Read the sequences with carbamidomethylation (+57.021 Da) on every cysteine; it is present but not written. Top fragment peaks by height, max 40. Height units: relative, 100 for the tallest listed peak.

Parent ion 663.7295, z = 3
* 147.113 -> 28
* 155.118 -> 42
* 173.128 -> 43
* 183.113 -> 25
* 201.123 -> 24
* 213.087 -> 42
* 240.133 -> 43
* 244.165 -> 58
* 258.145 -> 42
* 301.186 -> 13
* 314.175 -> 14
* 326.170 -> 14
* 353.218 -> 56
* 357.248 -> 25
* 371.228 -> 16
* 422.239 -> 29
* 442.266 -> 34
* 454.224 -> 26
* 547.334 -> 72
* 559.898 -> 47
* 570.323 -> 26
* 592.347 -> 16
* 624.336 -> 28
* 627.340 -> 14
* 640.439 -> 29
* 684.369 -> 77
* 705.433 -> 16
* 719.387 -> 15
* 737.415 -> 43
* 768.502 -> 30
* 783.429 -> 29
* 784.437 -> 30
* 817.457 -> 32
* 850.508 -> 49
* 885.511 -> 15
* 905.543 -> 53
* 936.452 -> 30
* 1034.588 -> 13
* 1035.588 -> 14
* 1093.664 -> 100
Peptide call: GVTIAQGGVLPN[Deamidated]IQAVLLPK (95%)
Share of listed intensity explained: 63%
Cleavages seen: 13 of 19
Observed mass: 1988.167 Da
Peak annotations: y10 at 1093.664, b8 at 684.369, y10++ at 547.334, y2 at 244.165, b4-H2O at 353.218, b3-H2O at 240.133, int VT-CO at 173.128, int PN[Deamidated] at 213.087, b3 at 258.145, b5 at 442.266, y7 at 768.502, y6 at 640.439, b9 at 783.429, y1 at 147.113, int PN[Deamidated]IQAV at 624.336, b6 at 570.323, int VT-H2O at 183.113, y3 at 357.248, int VT at 201.123, b4 at 371.228, int LPN[Deamidated] at 326.170, b7 at 627.340

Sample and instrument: The origin of the sample is Homo sapiens. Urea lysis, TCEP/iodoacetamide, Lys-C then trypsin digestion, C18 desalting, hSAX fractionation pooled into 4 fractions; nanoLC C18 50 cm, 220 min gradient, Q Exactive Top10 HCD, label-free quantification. Ions fragmented via HCD.